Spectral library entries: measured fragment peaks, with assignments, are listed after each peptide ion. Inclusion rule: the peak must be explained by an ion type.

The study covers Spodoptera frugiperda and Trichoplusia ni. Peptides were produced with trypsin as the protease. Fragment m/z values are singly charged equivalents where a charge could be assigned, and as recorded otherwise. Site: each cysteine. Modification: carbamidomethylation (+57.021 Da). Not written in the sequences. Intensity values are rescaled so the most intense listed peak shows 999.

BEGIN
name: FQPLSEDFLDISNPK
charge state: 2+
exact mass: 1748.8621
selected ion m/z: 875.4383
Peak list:
(120.08, 659) "imm. F"
(147.11, 53) "y1"
(183.15, 370) "internal-PL-CO"
(211.15, 266) "internal-PL"
(244.17, 292) "y2"
(259.11, 116) "b2-NH3"
(276.13, 400) "b2"
(445.24, 242) "y4"
(558.32, 113) "y5"
(673.36, 93) "y6"
(933.49, 111) "y8"
(1048.53, 298) "y9"
(1264.60, 756) "y11"
(1474.75, 999) "y13"
END
Reliability: 99%

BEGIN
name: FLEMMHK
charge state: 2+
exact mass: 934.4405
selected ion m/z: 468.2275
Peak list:
(120.08, 999) "imm. F"
(129.10, 58) "y1-H2O"
(130.09, 29) "y1-NH3"
(147.11, 75) "y1"
(215.14, 33) "internal-LE-CO"
(233.17, 812) "a2"
(241.11, 30) "internal-MH-CO"
(243.13, 39) "internal-LE"
(261.09, 28) "internal-EM"
(261.16, 167) "b2"
(266.16, 167) "y2-H2O"
(269.11, 70) "internal-MH"
(284.17, 391) "y2"
(329.15, 13) "y5-H2O^2+"
(374.18, 16) "internal-LEM"
(390.20, 34) "b3"
(394.69, 63) "y6^2+"
(400.15, 55) "internal-MMH"
(415.21, 145) "y3"
(528.25, 13) "y4-H2O"
(529.19, 173) "internal-EMMH"
(546.25, 179) "y4"
(657.29, 286) "y5-H2O"
(675.30, 828) "y5"
(788.38, 382) "y6"
END
Reliability: 99%